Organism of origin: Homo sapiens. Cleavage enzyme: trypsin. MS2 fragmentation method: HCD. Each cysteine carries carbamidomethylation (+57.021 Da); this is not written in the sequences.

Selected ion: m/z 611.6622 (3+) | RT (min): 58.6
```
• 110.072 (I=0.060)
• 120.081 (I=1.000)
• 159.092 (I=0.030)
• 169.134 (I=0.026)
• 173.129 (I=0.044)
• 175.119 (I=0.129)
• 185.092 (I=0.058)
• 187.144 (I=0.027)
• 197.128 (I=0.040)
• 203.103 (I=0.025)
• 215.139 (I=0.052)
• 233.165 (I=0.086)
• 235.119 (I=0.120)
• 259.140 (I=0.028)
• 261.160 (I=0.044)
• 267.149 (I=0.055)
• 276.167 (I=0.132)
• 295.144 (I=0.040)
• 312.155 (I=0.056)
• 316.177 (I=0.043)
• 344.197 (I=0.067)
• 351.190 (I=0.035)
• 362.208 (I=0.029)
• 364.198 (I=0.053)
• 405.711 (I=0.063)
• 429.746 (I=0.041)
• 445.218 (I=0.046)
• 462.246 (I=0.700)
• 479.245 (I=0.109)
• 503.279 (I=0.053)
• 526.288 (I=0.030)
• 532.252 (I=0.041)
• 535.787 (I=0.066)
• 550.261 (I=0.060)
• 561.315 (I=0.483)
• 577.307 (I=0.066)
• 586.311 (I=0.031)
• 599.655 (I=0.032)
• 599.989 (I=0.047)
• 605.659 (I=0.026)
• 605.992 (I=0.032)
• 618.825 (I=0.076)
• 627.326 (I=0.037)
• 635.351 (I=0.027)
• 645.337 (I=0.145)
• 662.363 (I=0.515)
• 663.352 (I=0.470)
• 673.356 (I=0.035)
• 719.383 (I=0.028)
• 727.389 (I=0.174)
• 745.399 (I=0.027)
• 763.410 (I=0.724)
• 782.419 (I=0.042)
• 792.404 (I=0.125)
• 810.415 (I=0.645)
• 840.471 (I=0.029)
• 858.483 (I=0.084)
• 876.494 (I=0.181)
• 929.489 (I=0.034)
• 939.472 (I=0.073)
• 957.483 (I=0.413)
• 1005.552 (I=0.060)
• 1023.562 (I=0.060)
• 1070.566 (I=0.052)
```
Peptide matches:
#1 HPVDTLFFLTTVWTR [99%]
Modified residues: none; Intensity explained: 93%; Cleavages seen: 11 of 14; Measured neutral mass: 1831.965 Da; Order not shown by the fragments: H1-P2, V3-T5
Peak assignments:
```
• 110.072 (I=0.060) (imm. H)
• 120.081 (I=1.000) (imm. F)
• 159.092 (I=0.030) (imm. W)
• 169.134 (I=0.026) (internal-PV-CO)
• 173.129 (I=0.044) (unknown)
• 175.119 (I=0.129) (y1)
• 185.092 (I=0.058) (internal-TT-H2O)
• 187.144 (I=0.027) (internal-TL-CO)
• 197.128 (I=0.040) (internal-PV)
• 203.103 (I=0.025) (internal-TT)
• 215.139 (I=0.052) (internal-TL)
• 233.165 (I=0.086) (internal-LF-CO)
• 235.119 (I=0.120) (b2)
• 259.140 (I=0.028) (y2-NH3)
• 261.160 (I=0.044) (internal-LF)
• 267.149 (I=0.055) (internal-FF-CO)
• 276.167 (I=0.132) (y2)
• 295.144 (I=0.040) (internal-FF)
• 312.155 (I=0.056) (internal-PVD)
• 316.177 (I=0.043) (b3-H2O)
• 344.197 (I=0.067) (internal-TLF-H2O)
• 351.190 (I=0.035) (unknown)
• 362.208 (I=0.029) (internal-TLF)
• 364.198 (I=0.053) (unknown)
• 405.711 (I=0.063) (b7++)
• 429.746 (I=0.041) (y7-H2O++)
• 445.218 (I=0.046) (y3-NH3)
• 462.246 (I=0.700) (y3)
• 479.245 (I=0.109) (b8++)
• 503.279 (I=0.053) (y8-H2O++)
• 526.288 (I=0.030) (internal-PVDTL)
• 532.252 (I=0.041) (b5-H2O)
• 535.787 (I=0.066) (b9++)
• 550.261 (I=0.060) (b5)
• 561.315 (I=0.483) (y4)
• 577.307 (I=0.066) (b10-H2O++)
• 586.311 (I=0.031) (b10++)
• 599.655 (I=0.032) (unknown)
• 599.989 (I=0.047) (unknown)
• 605.659 (I=0.026) (prec-H2O+++)
• 605.992 (I=0.032) (prec-NH3+++)
• 618.825 (I=0.076) (unknown)
• 627.326 (I=0.037) (unknown)
• 635.351 (I=0.027) (a6)
• 645.337 (I=0.145) (b6-H2O)
• 662.363 (I=0.515) (y5)
• 663.352 (I=0.470) (b6)
• 673.356 (I=0.035) (internal-PVDTLF)
• 719.383 (I=0.028) (unknown)
• 727.389 (I=0.174) (unknown)
• 745.399 (I=0.027) (y6-H2O)
• 763.410 (I=0.724) (y6)
• 782.419 (I=0.042) (a7)
• 792.404 (I=0.125) (b7-H2O)
• 810.415 (I=0.645) (b7)
• 840.471 (I=0.029) (unknown)
• 858.483 (I=0.084) (y7-H2O)
• 876.494 (I=0.181) (y7)
• 929.489 (I=0.034) (a8)
• 939.472 (I=0.073) (b8-H2O)
• 957.483 (I=0.413) (b8)
• 1005.552 (I=0.060) (y8-H2O)
• 1023.562 (I=0.060) (y8)
• 1070.566 (I=0.052) (b9)
```